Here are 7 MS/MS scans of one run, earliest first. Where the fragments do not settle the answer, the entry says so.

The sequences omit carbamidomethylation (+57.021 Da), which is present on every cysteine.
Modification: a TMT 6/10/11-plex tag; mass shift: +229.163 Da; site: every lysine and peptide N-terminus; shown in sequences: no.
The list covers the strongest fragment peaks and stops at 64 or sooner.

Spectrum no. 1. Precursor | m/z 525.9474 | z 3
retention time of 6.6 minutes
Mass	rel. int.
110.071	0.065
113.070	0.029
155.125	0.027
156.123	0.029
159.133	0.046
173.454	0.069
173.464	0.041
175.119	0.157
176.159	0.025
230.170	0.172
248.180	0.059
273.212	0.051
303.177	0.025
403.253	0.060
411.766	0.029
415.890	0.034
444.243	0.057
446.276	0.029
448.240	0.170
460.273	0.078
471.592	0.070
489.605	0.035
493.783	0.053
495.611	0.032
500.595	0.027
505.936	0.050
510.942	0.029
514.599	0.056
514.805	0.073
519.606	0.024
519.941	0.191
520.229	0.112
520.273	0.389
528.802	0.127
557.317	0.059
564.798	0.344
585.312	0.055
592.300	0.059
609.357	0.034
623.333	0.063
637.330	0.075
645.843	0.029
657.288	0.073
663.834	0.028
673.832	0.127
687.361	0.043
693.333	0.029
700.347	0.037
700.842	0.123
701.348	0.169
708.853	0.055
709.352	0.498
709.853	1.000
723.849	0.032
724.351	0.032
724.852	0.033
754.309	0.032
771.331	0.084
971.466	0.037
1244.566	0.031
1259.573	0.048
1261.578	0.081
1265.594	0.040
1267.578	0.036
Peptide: W[+31.9898]KNHGCQR
Reliability: probable
Alternatives: none close
Calculated mass: 1574.8142 Da
Mass error: +3.9 ppm
Cleavages seen: 7 of 7
Protein's organism: Homo sapiens
Precursor neutral mass: 1574.820 Da
Stretches of unproven order: none
Fragment matches: 175.119 [y(1)]; 303.177 [y(2)]; 520.229 [y(4)]; 657.288 [y(5)]; 771.331 [y(6)]; 564.798 [y(7)++]; 448.240 [b(1)]; 403.253 [b(2)++]; 460.273 [b(3)++]; 528.802 [b(4)++]; 557.317 [b(5)++]; 637.330 [b(6)++]; 754.309 [y(6)-NH3]; 519.941 [precursor-H2O+++]; 520.273 [precursor-NH3+++]; 110.071 [immonium H]; 230.170 [tag ion]

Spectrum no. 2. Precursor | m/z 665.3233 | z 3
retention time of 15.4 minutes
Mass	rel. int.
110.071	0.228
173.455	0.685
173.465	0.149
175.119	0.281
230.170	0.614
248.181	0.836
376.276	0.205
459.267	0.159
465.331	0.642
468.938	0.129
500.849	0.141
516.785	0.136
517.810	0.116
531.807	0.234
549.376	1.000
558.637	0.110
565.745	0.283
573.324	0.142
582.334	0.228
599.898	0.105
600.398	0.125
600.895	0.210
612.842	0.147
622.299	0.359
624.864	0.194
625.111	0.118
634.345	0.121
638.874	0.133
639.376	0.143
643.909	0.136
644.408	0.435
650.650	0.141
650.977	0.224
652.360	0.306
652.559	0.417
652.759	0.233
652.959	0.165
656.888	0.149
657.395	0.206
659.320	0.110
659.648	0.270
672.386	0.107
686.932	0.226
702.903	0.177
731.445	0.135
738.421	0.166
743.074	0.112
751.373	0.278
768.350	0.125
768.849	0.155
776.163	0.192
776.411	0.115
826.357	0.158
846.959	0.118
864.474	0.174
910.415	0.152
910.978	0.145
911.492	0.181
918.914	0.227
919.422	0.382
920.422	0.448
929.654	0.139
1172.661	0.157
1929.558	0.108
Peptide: not identified
Precursor neutral mass: 1992.948 Da

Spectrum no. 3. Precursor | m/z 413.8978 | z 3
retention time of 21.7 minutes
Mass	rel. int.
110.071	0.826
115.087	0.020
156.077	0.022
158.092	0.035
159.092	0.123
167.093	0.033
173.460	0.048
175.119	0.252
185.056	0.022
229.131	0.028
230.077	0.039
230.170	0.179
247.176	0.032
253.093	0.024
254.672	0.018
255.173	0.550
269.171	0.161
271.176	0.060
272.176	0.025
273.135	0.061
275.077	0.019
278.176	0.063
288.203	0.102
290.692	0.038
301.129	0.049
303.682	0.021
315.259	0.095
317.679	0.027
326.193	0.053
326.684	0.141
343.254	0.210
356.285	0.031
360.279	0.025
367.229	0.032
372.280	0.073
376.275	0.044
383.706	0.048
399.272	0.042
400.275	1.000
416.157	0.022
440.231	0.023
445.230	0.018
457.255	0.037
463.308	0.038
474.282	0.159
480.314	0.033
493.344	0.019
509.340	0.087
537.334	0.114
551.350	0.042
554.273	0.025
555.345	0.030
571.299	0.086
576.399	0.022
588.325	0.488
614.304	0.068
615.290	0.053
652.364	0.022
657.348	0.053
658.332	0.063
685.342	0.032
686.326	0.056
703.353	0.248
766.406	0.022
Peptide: LGHN[+0.9840]NWLR
Reliability: confident
Alternatives: none close
Calculated mass: 1238.6723 Da
Mass error: -0.6 ppm
Cleavages seen: 7 of 7
Protein's organism: Homo sapiens
Precursor neutral mass: 1238.672 Da
Stretches of unproven order: none
Fragment matches: 175.119 [y(1)]; 288.203 [y(2)]; 474.282 [y(3)]; 588.325 [y(4)]; 703.353 [y(5)]; 343.254 [b(1)]; 400.275 [b(2)]; 537.334 [b(3)]; 269.171 [b(3)++]; 652.364 [b(4)]; 326.684 [b(4)++]; 766.406 [b(5)]; 383.706 [b(5)++]; 158.092 [y(1)-NH3]; 271.176 [y(2)-NH3]; 457.255 [y(3)-NH3]; 229.131 [y(3)-NH3++]; 571.299 [y(4)-NH3]; 686.326 [y(5)-NH3]; 317.679 [b(4)-H2O++]; 315.259 [a(1)]; 372.280 [a(2)]; 509.340 [a(3)]; 230.077 [internal N[+0.9840]N]; 253.093 [internal HN[+0.9840]]; 273.135 [internal NW-CO]; 301.129 [internal NW]; 416.157 [internal N[+0.9840]NW]; 110.071 [immonium H]; 159.092 [immonium W]; 230.170 [tag ion]

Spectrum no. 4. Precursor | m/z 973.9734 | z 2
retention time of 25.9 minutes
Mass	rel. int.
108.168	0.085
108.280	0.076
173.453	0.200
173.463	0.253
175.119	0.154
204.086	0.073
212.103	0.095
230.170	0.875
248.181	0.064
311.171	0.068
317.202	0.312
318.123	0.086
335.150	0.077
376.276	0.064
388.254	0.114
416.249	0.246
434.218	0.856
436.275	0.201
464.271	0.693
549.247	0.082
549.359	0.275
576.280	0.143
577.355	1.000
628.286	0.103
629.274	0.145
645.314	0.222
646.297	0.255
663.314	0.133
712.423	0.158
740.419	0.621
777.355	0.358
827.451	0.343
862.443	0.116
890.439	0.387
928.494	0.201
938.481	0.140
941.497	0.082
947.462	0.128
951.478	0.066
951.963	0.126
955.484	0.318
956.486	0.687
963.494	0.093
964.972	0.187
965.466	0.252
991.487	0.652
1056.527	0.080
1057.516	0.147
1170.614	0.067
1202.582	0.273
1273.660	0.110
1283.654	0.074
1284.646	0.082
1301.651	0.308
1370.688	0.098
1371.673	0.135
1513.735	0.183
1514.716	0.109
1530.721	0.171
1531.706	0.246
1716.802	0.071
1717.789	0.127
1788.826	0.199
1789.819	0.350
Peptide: WCSNLTPNVPN[+0.9840]VCR
Reliability: confident
Alternatives: none close
Calculated mass: 1945.9341 Da
Mass error: -1.0 ppm
Cleavages seen: 12 of 13
Protein's organism: Homo sapiens
Precursor neutral mass: 1945.932 Da
Stretches of unproven order: P7-N8
Fragment matches: 175.119 [y(1)]; 335.150 [y(2)]; 434.218 [y(3)]; 549.247 [y(4)]; 646.297 [y(5)]; 1057.516 [y(9)]; 1284.646 [y(11)]; 1371.673 [y(12)]; 1531.706 [y(13)]; 416.249 [b(1)]; 576.280 [b(2)]; 663.314 [b(3)]; 777.355 [b(4)]; 890.439 [b(5)]; 991.487 [b(6)]; 1202.582 [b(8)]; 1301.651 [b(9)]; 1513.735 [b(11)]; 318.123 [y(2)-NH3]; 629.274 [y(5)-NH3]; 388.254 [a(1)]; 862.443 [a(5)]; 963.494 [a(6)]; 1273.660 [a(9)]; 964.972 [precursor-H2O++]; 965.466 [precursor-NH3++]; 311.171 [internal PNV]; 230.170 [tag ion]

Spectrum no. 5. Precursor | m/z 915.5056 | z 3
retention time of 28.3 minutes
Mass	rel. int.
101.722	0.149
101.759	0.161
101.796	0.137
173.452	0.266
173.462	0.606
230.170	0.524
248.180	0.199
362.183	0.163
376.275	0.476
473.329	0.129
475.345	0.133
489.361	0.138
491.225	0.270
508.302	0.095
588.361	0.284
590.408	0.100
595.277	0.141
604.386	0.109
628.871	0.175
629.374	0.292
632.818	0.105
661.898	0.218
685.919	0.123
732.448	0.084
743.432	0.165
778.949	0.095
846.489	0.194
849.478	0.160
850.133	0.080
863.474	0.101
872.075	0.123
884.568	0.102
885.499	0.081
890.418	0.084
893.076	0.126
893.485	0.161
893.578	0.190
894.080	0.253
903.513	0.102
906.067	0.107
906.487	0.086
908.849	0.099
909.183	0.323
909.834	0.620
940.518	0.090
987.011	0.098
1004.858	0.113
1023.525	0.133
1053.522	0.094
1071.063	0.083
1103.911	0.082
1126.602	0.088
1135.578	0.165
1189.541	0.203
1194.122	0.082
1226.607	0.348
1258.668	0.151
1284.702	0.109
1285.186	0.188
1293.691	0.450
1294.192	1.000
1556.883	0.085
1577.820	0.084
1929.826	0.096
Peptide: no reliable match
Precursor neutral mass: 2743.495 Da

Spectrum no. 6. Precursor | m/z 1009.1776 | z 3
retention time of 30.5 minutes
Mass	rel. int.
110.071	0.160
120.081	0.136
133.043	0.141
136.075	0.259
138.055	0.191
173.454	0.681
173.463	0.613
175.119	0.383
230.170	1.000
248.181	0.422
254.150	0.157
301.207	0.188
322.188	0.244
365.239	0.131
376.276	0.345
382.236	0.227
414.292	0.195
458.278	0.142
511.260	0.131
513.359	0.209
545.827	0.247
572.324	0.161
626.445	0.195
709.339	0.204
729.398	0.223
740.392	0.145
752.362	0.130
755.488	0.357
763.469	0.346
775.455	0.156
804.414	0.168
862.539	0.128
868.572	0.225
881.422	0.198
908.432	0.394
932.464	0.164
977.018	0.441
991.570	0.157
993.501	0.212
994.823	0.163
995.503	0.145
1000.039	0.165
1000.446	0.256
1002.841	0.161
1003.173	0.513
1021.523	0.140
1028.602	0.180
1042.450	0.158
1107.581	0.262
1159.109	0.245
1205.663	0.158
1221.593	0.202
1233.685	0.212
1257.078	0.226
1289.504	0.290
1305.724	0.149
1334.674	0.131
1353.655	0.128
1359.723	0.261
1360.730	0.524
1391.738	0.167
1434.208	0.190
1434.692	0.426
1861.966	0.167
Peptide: YSNDGAALAELEEQAASANKPN[+0.9840]FR
Reliability: unlikely
Alternatives: YSNDGAALAELEEQAASAN[+0.9840]KPNFR [unlikely]; YSNDGAALAELEEQ[+0.9840]AASANKPNFR [unlikely]
Positional isomers that this scan does not fully resolve.
Precursor neutral mass: 3024.511 Da
Fragment matches (best match): 175.119 [y(1)]; 322.188 [y(2)]; 1305.724 [y(10)]; 1159.109 [y(20)++]; 709.339 [b(4)]; 908.432 [b(7)]; 1021.523 [b(8)]; 1221.593 [b(10)]; 1334.674 [b(11)]; 365.239 [a(1)]; 1003.173 [precursor-H2O+++]; 120.081 [immonium F]; 136.075 [immonium Y]; 230.170 [tag ion]

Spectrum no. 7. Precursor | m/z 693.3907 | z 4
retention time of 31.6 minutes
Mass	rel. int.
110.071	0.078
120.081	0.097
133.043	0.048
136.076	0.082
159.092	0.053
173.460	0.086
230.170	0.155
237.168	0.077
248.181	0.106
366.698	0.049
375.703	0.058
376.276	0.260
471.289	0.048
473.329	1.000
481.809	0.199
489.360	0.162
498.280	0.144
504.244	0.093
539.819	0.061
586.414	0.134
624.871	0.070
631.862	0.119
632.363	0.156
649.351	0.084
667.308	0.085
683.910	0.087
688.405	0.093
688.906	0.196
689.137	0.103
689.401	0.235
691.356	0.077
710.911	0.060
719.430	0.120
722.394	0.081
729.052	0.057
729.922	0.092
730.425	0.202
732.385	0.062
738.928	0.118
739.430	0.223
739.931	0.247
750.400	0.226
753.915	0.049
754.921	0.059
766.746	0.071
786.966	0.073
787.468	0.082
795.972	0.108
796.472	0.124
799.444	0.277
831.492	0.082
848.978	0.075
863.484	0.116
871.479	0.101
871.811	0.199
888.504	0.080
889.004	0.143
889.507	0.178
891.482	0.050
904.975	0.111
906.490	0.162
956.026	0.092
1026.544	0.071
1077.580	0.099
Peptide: no confident match
Precursor neutral mass: 2769.534 Da

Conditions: Organism of origin: Homo sapiens. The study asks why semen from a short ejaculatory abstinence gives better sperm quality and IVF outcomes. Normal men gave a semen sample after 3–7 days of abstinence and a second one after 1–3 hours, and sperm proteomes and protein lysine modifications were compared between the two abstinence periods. Recorded for this sample: material: sperm from semen; clinical group: normal. Peptides were produced with trypsin as the protease. Precursors were fragmented using HCD; instrument: Orbitrap Fusion.